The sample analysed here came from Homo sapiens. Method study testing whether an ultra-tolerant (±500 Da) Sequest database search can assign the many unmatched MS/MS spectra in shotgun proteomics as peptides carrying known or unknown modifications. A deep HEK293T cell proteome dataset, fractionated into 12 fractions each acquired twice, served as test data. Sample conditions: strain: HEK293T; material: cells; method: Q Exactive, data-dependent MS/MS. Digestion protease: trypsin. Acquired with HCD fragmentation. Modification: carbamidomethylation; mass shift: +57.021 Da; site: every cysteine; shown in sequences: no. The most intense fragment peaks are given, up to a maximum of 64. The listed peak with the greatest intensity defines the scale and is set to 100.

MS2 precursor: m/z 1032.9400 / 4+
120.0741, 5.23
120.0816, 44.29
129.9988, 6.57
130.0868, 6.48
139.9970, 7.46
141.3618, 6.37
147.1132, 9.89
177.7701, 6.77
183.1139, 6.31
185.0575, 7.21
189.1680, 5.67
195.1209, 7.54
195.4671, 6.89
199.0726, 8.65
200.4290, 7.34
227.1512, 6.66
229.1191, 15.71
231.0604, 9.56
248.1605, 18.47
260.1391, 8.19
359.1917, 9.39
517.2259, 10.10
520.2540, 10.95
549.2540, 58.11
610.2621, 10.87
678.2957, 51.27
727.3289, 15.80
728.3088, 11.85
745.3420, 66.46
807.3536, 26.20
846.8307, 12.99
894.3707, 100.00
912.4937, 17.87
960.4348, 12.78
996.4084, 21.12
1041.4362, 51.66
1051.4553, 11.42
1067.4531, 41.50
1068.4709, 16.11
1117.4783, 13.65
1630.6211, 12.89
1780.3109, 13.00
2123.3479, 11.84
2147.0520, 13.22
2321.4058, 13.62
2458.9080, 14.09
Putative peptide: VESSENVPSPTHPPVVINAADDDEDDDDQFSEEGDETK
Conf.: 60%
Measured neutral mass: 4127.731 Da
Fragment annotation: 120.08 (imm. F); 130.09 (y1-NH3); 147.11 (y1); 229.12 (b2); 231.06 (int. DD); 248.16 (y2); 359.19 (y3-H2O); 520.25 (int. PSPTH); 549.25 (y5); 678.30 (y6); 727.33 (b7-H2O); 728.31 (b7-NH3); 745.34 (b7); 894.37 (y8); 1041.44 (y9); 1067.45 (y29+++)